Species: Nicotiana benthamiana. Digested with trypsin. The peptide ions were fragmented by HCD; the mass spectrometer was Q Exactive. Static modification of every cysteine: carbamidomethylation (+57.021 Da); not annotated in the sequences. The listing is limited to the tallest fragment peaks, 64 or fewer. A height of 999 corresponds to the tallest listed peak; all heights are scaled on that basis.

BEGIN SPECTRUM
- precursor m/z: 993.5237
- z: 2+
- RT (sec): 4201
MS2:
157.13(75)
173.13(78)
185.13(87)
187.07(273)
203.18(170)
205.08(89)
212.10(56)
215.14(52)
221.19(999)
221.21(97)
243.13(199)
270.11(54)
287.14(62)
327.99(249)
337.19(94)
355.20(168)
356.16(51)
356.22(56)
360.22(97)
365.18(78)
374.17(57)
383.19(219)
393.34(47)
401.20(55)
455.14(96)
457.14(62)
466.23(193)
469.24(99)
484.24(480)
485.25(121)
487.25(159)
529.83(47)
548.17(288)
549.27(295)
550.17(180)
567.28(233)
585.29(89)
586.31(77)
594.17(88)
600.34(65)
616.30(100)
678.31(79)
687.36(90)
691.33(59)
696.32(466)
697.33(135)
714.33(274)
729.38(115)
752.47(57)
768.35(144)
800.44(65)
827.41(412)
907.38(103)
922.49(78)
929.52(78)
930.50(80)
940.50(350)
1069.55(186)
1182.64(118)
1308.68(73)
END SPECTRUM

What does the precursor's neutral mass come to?
The m/z less the proton mass (1.00728), all multiplied by 2, is 1985.033 Da.

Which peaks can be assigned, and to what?
205.08 is y2 +EG, 691.33 is y8, 270.11 is b3 +(pyro)-QAS, 383.19 is b4 +I, 484.24 is b5 +T, 585.29 is b6 +T, 714.33 is b7 +E, 827.41 is b8 +L, 940.50 is b9 +I, 1069.55 is b10 +E, 1182.64 is b11 +I, 187.07 is y2-H2O, 365.18 is b4-H2O, 466.23 is b5-H2O, 567.28 is b6-H2O, 696.32 is b7-H2O, 922.49 is b9-H2O, 355.20 is a4, 157.13 is int AL-CO, 185.13 is int AL, 215.14 is int IT, 243.13 is int EL, 287.14 is int GASA, 356.22 is int ELI, 401.20 is int SALE

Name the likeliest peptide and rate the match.
(pyro)-QASITTELIEIISGASALEG
Confidence: 90%

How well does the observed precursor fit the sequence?
The error is +6.2 ppm, given a calculated m/z of 993.5175.